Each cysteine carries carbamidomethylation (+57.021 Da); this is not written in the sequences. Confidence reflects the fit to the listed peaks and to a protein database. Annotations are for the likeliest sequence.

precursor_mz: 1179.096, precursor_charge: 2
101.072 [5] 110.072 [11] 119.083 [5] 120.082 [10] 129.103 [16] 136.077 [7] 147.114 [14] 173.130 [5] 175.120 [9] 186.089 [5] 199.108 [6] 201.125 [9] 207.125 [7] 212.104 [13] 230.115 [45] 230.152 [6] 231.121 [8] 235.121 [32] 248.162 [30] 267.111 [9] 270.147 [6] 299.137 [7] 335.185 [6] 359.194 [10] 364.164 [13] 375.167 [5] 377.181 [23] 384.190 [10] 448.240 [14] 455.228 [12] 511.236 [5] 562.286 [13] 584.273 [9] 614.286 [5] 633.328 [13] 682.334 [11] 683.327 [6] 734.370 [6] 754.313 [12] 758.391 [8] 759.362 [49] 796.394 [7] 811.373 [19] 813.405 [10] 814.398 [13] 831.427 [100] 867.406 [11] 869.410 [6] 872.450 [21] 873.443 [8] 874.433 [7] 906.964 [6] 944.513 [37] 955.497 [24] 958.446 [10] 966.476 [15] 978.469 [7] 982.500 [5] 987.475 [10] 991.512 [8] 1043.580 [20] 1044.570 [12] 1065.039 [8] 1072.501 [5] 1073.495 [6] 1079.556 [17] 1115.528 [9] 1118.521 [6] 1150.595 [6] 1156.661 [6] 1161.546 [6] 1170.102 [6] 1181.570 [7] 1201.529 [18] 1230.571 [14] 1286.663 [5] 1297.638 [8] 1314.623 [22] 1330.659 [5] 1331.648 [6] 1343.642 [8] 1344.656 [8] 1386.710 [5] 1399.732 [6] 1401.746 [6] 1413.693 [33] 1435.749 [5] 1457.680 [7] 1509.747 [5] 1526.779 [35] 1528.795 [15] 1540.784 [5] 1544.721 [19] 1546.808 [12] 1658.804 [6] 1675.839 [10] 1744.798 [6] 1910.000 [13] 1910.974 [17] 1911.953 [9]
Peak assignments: y8+ at 831.427, b2+ at 230.115, y9+ at 944.513, b13+ at 1526.779, b12+ at 1413.693, internal PH at 235.121, y2+ at 248.162, y17++ at 955.497, b3+ at 377.181, b11+ at 1314.623, y10+ at 1043.580, b7+ at 811.373, b10+ at 1201.529, y1-H2O+ at 129.103, y14-H2O+ at 1528.795, y1+ at 147.114, y4+ at 448.240, y8-NH3+ at 814.398, b2-H2O+ at 212.104, y5+ at 562.286, y6+ at 633.328, y17+ at 1910.000, internal PHE at 364.164, internal PTANA at 455.228, y14+ at 1546.808, imm H at 110.072, b6+ at 682.334, y3-H2O+ at 359.194, imm F at 120.082, internal PTAN at 384.190, b8+ at 958.446, y8-H2O+ at 813.405, y15+ at 1675.839, internal PTANAE at 584.273, internal HE at 267.111, internal PH-CO at 207.125, y2-H2O+ at 230.152, y15-NH3+ at 1658.804, internal PTA at 270.147, y13+ at 1399.732, internal PT at 199.108, y16++ at 906.964, parent-H2O++ at 1170.102, y7+ at 734.370, y11+ at 1156.661, internal PHEF at 511.236, b9+ at 1072.501, imm Q at 101.072, b18-NH3++ at 982.500, internal AN at 186.089, b13-NH3+ at 1509.747
First choice: TQFAPHEFNEIVLPTANAETK
Conf.: confident
Other candidates: none found
Mods: none
Molecular formula: C106H161N27O34
Species: Candida albicans
Observed mass: 2356.177 Da
Cleavage: one end was not made by the enzyme
Order not shown by the fragments: T1-Q2, A18-E19

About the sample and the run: The sample was obtained from Candida albicans. Sample details: material: isolated mitochondria; extract: FASP trypsin digest. Digestion protease: trypsin. Peptides were fragmented with HCD and the spectra were recorded on LTQ Orbitrap Elite.